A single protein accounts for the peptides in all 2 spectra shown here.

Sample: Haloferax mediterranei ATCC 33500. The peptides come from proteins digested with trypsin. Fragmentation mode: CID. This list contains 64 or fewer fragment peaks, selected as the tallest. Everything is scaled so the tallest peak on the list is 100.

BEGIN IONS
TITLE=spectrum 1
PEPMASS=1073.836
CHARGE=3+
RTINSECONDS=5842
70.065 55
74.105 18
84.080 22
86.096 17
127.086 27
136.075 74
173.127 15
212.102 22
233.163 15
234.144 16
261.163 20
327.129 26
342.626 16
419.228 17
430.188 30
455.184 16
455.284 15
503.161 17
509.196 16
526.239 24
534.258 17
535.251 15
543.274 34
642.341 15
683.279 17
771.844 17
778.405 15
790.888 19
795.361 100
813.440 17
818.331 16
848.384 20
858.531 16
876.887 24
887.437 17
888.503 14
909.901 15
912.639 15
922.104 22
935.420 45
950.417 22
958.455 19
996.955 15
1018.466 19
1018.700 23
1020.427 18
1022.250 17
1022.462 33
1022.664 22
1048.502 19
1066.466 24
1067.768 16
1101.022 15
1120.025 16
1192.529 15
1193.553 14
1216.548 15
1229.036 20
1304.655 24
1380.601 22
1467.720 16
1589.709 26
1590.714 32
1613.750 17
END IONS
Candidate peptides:
- NSLDIVK[Carbamyl]QFSEYYPNDAGSISWQDANSK 0.90
What each peak is: 795.361 (y15++); 136.075 (immonium Y); 70.065 (immonium P); 935.420 (y8); 543.274 (b5); 1590.714 (y15 13C); 430.188 (b4); 327.129 (int PND); 1589.709 (y15); 876.887 (y16++); 1066.466 (y19++); 1304.655 (b11); 84.080 (immonium K-NH3); 212.102 (int PN); 848.384 (y7); 1048.502 (y9); 534.258 (y5); 419.228 (y4); 86.096 (immonium L/I); 813.440 (b7); 1613.750 (b13-NH3); 234.144 (y2); 455.184 (int PNDAG); 1467.720 (b12); 642.341 (b6)

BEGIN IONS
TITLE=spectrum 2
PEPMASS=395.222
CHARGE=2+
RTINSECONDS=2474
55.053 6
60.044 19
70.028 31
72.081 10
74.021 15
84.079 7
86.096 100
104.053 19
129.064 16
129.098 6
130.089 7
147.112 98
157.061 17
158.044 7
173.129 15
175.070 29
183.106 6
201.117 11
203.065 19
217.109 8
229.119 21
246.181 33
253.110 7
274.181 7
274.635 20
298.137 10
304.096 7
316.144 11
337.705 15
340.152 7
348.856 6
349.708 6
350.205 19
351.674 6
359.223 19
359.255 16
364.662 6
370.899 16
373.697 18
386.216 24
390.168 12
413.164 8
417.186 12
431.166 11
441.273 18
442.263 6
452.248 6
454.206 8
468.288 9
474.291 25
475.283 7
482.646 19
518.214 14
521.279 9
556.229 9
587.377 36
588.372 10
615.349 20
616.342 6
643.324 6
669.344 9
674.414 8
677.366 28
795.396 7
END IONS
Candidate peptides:
- N[Deamidated]SLDIVK 0.95
What each peak is: 86.096 (immonium L/I); 147.112 (y1); 587.377 (y5); 246.181 (y2); 175.070 (a2); 474.291 (y4); 386.216 (precursor-H2O++); 229.119 (int LD); 203.065 (b2); 60.044 (immonium S); 441.273 (int LDIV); 337.705 (y6++); 316.144 (b3); 298.137 (b3-H2O); 72.081 (immonium V); 674.414 (y6); 413.164 (b4-H2O); 643.324 (b6)

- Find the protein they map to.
  Carbohydrate ABC transporter substrate-binding protein (HFX_2896, I3R8K6).

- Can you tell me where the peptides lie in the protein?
  NSLDIVK (271-277), NSLDIVKQFSEYYPNDAGSISWQDANSK (271-298).

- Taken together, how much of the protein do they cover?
  Sequence coverage is 6% (28 of 454 residues).